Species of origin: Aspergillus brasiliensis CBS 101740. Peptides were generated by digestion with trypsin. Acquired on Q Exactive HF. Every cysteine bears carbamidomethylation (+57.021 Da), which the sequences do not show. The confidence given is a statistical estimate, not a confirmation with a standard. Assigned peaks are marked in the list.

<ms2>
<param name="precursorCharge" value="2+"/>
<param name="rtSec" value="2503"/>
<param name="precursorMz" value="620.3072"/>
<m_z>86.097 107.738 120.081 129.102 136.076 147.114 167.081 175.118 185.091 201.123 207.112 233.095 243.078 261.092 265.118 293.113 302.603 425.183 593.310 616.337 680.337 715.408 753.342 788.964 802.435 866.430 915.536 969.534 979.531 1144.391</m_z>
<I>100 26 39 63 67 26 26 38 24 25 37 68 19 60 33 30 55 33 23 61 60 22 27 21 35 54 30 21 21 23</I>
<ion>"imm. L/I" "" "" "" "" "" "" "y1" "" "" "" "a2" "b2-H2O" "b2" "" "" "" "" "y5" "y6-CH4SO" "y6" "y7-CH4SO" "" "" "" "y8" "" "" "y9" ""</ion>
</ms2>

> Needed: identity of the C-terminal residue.
R, that is, arginine.

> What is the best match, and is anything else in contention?
EMLSVSGTIM[+15.9949]R
Confidence in the match: very high

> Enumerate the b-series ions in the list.
b2.